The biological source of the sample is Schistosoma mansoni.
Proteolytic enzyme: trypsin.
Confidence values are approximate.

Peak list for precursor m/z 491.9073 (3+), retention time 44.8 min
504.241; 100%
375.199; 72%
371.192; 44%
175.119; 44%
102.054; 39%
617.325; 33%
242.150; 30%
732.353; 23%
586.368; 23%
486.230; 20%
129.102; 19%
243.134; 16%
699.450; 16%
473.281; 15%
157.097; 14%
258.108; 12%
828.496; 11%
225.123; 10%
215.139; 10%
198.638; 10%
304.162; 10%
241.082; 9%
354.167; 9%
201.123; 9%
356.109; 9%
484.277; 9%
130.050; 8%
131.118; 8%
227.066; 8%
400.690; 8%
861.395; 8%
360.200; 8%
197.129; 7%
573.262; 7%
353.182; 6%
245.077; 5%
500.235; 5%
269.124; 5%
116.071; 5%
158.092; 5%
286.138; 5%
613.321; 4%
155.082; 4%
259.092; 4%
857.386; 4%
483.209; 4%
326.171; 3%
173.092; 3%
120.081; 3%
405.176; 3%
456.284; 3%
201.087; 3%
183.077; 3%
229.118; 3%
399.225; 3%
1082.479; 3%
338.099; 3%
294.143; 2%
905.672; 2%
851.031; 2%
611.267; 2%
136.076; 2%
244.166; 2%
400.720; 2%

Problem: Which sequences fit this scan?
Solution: IQELEEDLEAER
How sure: very high, 99%
Other candidates: n/a

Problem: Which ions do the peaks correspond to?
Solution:
| m/z | ion |
|---|---|
| 102.054 | imm. E |
| 158.092 | y1-NH3 |
| 173.092 | EA-CO internal |
| 175.119 | y1 |
| 183.077 | EA-H2O internal |
| 201.087 | EA internal |
| 201.123 | DL-CO internal |
| 215.139 | EL-CO internal |
| 225.123 | b2-NH3 |
| 227.066 | ED-H2O internal |
| 229.118 | DL internal |
| 241.082 | EE-H2O internal |
| 242.150 | b2 |
| 243.134 | EL internal |
| 245.077 | ED internal |
| 258.108 | QE internal |
| 259.092 | EE internal |
| 304.162 | y2 |
| 353.182 | b3-H2O |
| 354.167 | b3-NH3 |
| 371.192 | b3 |
| 375.199 | y3 |
| 456.284 | a4 |
| 484.277 | b4 |
| 486.230 | parent-NH3³⁺ |
| 500.235 | QELE internal |
| 504.241 | y4 |
| 613.321 | b5 |
| 617.325 | y5 |
| 732.353 | y6 |
| 857.386 | b7 |
| 861.395 | y7 |
| 1082.479 | b9-NH3 |
Likely also present: GVEIILANR/2 at m/z 492.80, with b2 157.097, b3 286.138, y3 360.200, b4 399.225, y4 473.281, y5 586.368, y6 699.450, y7 828.496